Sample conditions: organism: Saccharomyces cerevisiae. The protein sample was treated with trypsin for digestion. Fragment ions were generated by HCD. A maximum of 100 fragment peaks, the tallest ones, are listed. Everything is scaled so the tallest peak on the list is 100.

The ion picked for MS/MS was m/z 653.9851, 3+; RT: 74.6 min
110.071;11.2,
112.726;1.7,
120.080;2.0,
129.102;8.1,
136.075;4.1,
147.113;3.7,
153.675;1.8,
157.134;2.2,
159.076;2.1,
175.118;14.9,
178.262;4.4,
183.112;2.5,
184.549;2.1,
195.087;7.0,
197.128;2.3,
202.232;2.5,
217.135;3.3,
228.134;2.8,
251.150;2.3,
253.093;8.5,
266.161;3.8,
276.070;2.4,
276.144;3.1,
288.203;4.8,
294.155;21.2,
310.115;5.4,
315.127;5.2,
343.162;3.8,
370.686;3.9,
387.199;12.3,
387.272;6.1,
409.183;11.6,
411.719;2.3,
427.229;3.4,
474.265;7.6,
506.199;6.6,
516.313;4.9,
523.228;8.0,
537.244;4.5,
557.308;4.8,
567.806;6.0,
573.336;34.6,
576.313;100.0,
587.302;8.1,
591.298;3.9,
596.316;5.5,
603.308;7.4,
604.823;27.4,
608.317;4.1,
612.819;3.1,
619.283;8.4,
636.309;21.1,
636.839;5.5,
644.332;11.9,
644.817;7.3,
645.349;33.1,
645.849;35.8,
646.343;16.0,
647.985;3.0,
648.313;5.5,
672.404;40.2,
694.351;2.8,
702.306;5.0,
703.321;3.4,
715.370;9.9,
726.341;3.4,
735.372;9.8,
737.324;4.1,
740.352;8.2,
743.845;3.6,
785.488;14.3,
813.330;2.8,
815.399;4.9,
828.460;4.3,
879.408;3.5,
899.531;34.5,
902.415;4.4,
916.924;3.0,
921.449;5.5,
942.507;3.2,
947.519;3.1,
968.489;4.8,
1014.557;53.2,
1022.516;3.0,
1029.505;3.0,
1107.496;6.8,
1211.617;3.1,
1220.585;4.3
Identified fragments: [(175.118, "y1"), (474.265, "y4"), (603.308, "y5"), (370.686, "y6^2"), (427.229, "y7^2"), (968.489, "y8"), (1211.617, "y11"), (1107.496, "b10"), (1220.585, "b11"), (743.845, "b13^2"), (726.341, "y13-H2O^2"), (647.985, "prec-H2O^3"), (648.313, "prec-NH3^3"), (110.071, "imm(H)"), (120.080, "imm(F)")]
What it could be:
1. KFNTEESGVDLHELADR	very likely
Mods: none
Chemical formula: C83H130N24O31
Calculated monoisotopic mass: 1958.9334 Da
Error: +0.0 ppm
Explained intensity: 10%
Bonds covered: 7 of 16
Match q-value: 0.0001
Precursor neutral mass: 1958.933 Da
Residues whose order the peaks leave open: K1-E6, S7-V9, L14-D16